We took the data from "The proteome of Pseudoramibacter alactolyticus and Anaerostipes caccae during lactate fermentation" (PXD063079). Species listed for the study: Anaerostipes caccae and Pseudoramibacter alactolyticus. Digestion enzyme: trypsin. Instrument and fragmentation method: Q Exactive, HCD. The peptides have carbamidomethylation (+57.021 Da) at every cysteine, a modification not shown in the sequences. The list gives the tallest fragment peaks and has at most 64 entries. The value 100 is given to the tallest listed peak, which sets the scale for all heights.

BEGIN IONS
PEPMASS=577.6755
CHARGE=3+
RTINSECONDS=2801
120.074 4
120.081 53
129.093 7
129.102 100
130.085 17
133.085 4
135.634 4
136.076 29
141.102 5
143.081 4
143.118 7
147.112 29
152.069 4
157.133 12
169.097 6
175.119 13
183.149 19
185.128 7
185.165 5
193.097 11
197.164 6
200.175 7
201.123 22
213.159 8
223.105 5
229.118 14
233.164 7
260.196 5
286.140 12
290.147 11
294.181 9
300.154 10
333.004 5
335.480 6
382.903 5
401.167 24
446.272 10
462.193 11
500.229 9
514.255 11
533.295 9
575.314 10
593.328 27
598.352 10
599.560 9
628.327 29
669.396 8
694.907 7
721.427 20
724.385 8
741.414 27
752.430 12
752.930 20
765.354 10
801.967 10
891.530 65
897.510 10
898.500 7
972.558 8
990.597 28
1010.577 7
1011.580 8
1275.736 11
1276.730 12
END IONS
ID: KVDIGDIVGIKGELFK
Estimated probability: 99%
Also possible: n/a
Modifications: none | Elemental formula: C80H135N19O23 | Mass error: +4.0 ppm | Matched intensity: 71% | Source protein: Lysine--tRNA ligase (lysS, E6MJB6) | Position in protein: 101-116 | Neutral mass: 1730.005 Da
Assigned peaks: 129.102 y1-H2O+, 891.530 y8+, 120.081 F immonium, 147.112 y1+, 628.327 b6+, 990.597 y9+, 593.328 y5+, 741.414 b7+, 401.167 int DIGD, 201.123 int DI-CO, 721.427 y6+, 752.930 y14++ 13C, 130.085 y1-NH3+, 229.118 int DI, 752.430 y14++, 1276.730 y12+ 13C, 286.140 int DIG, 1275.736 y12+, 446.272 y8++, 801.967 y15++, 598.352 b12++, 575.314 y5-H2O+, 300.154 int GEL, 897.510 b9+, 294.181 y2+, 724.385 b7-NH3+, 1011.580 b10+ 13C, 213.159 int IV, 694.907 y13++, 200.175 a2+, 1010.577 b10+, 185.165 int IV-CO